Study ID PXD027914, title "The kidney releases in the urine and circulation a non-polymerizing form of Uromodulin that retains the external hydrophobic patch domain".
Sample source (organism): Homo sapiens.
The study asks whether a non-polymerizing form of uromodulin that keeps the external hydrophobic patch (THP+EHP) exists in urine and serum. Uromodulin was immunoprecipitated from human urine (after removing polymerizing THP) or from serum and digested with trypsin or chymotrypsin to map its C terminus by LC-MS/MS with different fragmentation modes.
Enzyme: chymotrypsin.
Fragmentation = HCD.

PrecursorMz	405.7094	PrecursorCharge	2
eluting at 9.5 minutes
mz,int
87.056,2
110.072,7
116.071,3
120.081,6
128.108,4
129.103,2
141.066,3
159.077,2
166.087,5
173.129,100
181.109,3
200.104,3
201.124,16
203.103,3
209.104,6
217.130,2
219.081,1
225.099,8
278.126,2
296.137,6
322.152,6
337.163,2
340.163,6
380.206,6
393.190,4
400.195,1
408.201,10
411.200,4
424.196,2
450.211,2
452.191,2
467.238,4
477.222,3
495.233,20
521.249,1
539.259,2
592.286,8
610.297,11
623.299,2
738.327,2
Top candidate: SIAQAHSP
Assignment confidence: very strong
PTMs: none; Elemental formula: C34H55N11O12; Calculated monoisotopic mass: 809.4032 Da; Mass error: +1.3 ppm; Cleavages seen: 6 of 7; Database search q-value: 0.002; From protein: Monocyte differentiation antigen CD14 (CD14, P08571); Species: Homo sapiens; Observed mass: 809.404 Da; Termini: one end was not made by the enzyme; Order taken from the database: S1-I2
Ion assignments: 116.07 (y1 +P), 203.10 (y2 +S), 340.16 (y3 +H), 411.20 (y4 +A), 539.26 (y5 +Q), 610.30 (y6 +A), 201.12 (b2 +SI), 322.15 (y3-H2O), 393.19 (y4-H2O), 521.25 (y5-H2O), 592.29 (y6-H2O), 173.13 (a2), 181.11 (int(AH-CO)), 200.10 (int(AQ)), 209.10 (int(AH)), 225.10 (int(HS)), 278.13 (int(AHS-H2O)), 296.14 (int(AHS)), 337.16 (int(QAH)), 408.20 (int(AQAH)), 424.20 (int(QAHS)), 110.07 (immonium H)